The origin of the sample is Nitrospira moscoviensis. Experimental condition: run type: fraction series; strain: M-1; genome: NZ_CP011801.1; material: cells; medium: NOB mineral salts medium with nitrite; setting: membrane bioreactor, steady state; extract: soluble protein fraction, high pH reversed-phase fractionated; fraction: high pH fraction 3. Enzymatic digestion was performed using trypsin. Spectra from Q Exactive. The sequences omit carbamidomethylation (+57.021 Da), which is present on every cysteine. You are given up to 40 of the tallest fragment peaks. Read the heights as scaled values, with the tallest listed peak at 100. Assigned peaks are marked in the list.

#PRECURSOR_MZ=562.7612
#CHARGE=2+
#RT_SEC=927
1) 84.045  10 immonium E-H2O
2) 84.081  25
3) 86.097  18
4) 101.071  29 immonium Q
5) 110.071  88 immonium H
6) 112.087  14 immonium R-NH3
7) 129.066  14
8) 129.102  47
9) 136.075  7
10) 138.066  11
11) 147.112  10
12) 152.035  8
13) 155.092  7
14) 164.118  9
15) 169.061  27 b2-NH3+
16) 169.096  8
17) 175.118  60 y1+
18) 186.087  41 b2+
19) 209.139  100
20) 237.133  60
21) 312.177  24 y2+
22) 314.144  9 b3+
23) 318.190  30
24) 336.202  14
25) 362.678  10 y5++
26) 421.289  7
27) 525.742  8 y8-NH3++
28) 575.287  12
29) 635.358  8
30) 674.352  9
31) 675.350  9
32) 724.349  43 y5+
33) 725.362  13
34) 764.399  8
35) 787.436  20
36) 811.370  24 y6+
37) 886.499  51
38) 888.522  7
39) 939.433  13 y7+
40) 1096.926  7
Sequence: GQQSPWEHR
Reliability: 99%
PTMs: none | Elemental formula: C48H69N17O15 | Theoretical neutral mass: 1123.5159 Da | Intensity explained: 44% | Residues whose order the peaks leave open: G1-Q2, P5-E7